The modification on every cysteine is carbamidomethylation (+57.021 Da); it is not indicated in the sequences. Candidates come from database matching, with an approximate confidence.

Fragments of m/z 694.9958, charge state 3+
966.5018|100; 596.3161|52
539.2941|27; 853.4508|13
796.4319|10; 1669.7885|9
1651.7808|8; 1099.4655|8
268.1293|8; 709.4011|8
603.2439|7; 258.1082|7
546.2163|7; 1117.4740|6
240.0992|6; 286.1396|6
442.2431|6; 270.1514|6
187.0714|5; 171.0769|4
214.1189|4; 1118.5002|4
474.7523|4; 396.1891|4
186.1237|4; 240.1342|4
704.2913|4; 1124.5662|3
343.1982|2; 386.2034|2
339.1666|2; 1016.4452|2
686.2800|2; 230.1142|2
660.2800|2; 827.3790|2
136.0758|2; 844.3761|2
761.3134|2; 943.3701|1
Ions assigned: 136.0758 Y immonium, 171.0769 int(P(+15.99)G), 187.0714 b2, 240.0992 int(P(+15.99)GS-H2O), 258.1082 int(P(+15.99)GS), 268.1293 b3-H2O, 270.1514 y5++, 286.1396 b3, 339.1666 b4-H2O, 396.1891 b5-H2O, 442.2431 y4, 474.7523 y10-H2O++, 539.2941 y5, 546.2163 int(PP(+15.99)GYD), 596.3161 y6, 603.2439 int(PP(+15.99)GYDG), 709.4011 y7, 796.4319 y8, 844.3761 b9, 853.4508 y9, 966.5018 y10, 1016.4452 b11, 1099.4655 b12-H2O, 1117.4740 b12, 1124.5662 y12, 1651.7808 y17-H2O, 1669.7885 y17
Peptide matches: {"EGVAGPP(+15.99)GYDGTP(+15.99)GSLGPP(+15.99)GPR": "65%", "something else": "35%"}

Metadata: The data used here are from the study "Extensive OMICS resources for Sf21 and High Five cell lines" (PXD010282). The study covers Spodoptera frugiperda and Trichoplusia ni. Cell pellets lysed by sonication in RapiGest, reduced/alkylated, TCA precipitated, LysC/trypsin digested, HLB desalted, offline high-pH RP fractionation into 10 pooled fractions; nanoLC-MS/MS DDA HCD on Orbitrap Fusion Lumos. Sample details: strain: High Five; material: cells; extract: tryptic peptides, high pH reversed-phase prefractionated; method: MaxQuant Andromeda peak list, HCD FTMS. The digest was prepared with trypsin. Processing: isotope clusters collapsed and converted to charge 1; other peaks left as measured.